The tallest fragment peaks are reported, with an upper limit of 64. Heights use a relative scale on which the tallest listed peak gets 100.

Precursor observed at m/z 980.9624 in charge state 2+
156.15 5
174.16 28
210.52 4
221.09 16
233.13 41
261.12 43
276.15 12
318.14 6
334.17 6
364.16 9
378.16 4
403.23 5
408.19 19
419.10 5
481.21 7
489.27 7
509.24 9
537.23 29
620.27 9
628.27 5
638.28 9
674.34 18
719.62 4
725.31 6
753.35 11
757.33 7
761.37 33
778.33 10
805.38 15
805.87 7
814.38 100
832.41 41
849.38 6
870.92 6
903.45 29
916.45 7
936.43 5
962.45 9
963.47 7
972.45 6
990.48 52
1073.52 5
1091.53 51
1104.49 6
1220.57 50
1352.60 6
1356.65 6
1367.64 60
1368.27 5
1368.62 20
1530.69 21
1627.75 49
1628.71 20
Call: YGIPYFETSAASGQNVEK (confident)
Modifications: none
Chemical formula: C88H129N21O30
Calculated mass: 1959.9214 Da
Intensity explained: 78%
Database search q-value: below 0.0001
Observed mass: 1959.910 Da
Fragment ions: 221.09 is b2; 233.13 is internal PY-CO; 261.12 is internal PY; 276.15 is y2; 334.17 is b3; 378.16 is internal FET; 408.19 is internal PYF; 489.27 is y4; 537.23 is internal PYFE; 638.28 is internal PYFET; 674.34 is y6; 725.31 is internal PYFETS; 757.33 is y14-NH3++; 761.37 is y7; 805.38 is y15-H2O++; 805.87 is y15-NH3++; 814.38 is y15++; 832.41 is y8; 870.92 is y16++; 903.45 is y9; 972.45 is parent-NH3++; 990.48 is y10; 1073.52 is y11-H2O; 1091.53 is y11; 1220.57 is y12; 1367.64 is y13; 1530.69 is y14; 1627.75 is y15

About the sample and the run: Source species: Cricetulus griseus. Sample conditions: strain: CHO-K1 (monoclonal antibody producing); material: cells; medium: SFM-II; treatment: temperature shift to 31 °C. Digested with trypsin. Instrument: Orbitrap Eclipse (fragmentation by HCD).